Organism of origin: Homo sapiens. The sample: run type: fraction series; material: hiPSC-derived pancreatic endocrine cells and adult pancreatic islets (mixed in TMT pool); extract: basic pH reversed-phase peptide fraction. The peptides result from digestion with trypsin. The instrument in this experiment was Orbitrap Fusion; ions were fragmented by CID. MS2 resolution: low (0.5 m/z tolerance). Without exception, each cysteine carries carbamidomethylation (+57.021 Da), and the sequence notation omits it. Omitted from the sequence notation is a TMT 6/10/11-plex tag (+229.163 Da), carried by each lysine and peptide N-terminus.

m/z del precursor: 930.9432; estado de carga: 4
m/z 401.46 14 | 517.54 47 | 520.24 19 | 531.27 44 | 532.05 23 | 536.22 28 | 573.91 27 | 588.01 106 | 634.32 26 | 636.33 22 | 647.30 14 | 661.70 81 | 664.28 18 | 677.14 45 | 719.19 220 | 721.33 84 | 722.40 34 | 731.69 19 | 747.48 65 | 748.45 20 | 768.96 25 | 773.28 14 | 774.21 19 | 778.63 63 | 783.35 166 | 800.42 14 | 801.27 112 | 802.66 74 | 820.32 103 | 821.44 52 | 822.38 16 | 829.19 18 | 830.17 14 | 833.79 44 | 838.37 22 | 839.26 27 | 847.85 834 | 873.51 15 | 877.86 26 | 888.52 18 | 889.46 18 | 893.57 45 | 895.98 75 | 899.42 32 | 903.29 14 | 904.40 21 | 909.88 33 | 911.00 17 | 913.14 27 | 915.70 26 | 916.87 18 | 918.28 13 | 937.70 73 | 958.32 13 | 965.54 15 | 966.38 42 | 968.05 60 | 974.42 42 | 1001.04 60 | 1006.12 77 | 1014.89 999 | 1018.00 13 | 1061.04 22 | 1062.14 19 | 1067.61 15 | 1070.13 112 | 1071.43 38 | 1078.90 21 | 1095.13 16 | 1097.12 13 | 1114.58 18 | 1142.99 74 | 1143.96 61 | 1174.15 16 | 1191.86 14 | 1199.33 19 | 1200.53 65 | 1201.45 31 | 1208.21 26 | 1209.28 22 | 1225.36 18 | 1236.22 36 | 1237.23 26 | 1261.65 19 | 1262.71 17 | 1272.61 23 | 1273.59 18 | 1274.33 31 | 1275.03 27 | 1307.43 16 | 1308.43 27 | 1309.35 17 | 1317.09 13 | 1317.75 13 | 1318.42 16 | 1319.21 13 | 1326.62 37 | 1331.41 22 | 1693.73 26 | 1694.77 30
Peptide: CCNHPYLFDGAEPGPPYTTDEHIVSNSGK
Reliability: confident
Elemental formula: C157[13C]8H244N40[15N]2O52S2; Calculated mass: 3719.7390 Da; Precursor mass error: +1.3 ppm; Matched intensity: 59%; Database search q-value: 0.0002; Measured neutral mass: 3719.744 Da; Residues whose order the peaks leave open: C1-H4, P5-Y6, G14-I23, N26-K29
Ions assigned:
mz,ion
1014.89,y17++
847.85,b12++
719.19,b9++
801.27,b4
1070.13,y18-H2O++
588.01,b7++
820.32,y6
721.33,y5
661.70,b8++
895.98,b13++
1142.99,y20++
1200.53,y21++
747.48,b10++
821.44,y6 isotope
531.27,b6++
722.40,y5 isotope
1694.77,b12 isotope
634.32,y4
1693.73,b12
636.33,a3
1078.90,y18++